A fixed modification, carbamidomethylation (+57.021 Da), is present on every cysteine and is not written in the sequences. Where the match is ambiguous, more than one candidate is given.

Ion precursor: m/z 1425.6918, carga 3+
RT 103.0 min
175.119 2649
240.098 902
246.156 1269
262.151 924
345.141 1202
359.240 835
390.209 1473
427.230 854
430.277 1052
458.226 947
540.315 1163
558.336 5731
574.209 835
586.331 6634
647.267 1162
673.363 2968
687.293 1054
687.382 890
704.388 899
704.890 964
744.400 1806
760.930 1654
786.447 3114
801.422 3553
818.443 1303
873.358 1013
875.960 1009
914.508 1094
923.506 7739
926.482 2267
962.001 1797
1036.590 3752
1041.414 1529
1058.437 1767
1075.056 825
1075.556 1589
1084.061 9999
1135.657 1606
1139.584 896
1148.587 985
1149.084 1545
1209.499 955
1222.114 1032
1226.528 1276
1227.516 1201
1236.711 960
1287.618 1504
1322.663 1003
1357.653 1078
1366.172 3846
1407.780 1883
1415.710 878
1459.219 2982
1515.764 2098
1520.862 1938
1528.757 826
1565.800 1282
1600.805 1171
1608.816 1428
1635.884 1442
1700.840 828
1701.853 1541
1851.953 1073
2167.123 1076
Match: ISEQNDADNASVLSVSSNFEPFATDDLGNTVIHLDQALAR at M+1
Probability correct: 90%
PTMs: none | Chemical formula: C182H285N51O68 | Monoisotopic mass: 4273.0411 Da | Backbone bonds with an ion: 29 of 39 | From protein: Pericentriolar material 1 protein (PCM1, Q15154) | Protein positions: 1484-1523 | Species: Homo sapiens | Residues the ladder does not order: I1-Q4, N5-D6, A7-D8, N9-A10, S11-V12, S17-N18, P21-F22, G28-N29
Interpreted peaks: 175.119 [y1] | 246.156 [y2] | 345.141 [SEQ internal] | 359.240 [y3] | 430.277 [y4] | 458.226 [b4] | 558.336 [y5] | 647.267 [PFATDD internal] | 673.363 [y6] | 687.293 [b6] | 704.388 [y13^2] | 704.890 [y13^2+i] | 760.930 [y14^2] | 786.447 [y7] | 818.443 [y15^2] | 873.358 [b8] | 875.960 [y16^2] | 923.506 [y8] | 926.482 [y17^2] | 962.001 [y18^2] | 1036.590 [y9] | 1041.414 [b10-NH3] | 1058.437 [b10] | 1075.056 [y20-H2O^2] | 1075.556 [y20-NH3^2] | 1084.061 [y20^2] | 1135.657 [y10] | 1139.584 [y21-H2O^2] | 1148.587 [y21^2] | 1149.084 [y21^2+i] | 1222.114 [y22^2] | 1226.528 [b12-H2O] | 1227.516 [b12-NH3] | 1236.711 [y11] | 1322.663 [y24^2] | 1357.653 [y25-NH3^2] | 1366.172 [y25^2] | 1407.780 [y13] | 1415.710 [y26^2] | 1459.219 [y27^2] | 1515.764 [y28^2] | 1520.862 [y14] | 1608.816 [y30^2] | 1635.884 [y15] | 1851.953 [y17] | 2167.123 [y20]

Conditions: The specimen is from Homo sapiens. The sample: material: kidney tissue; method: LC-MS/MS, Q Exactive HF. Peptides were produced with trypsin as the protease. Fragment ions were generated by HCD.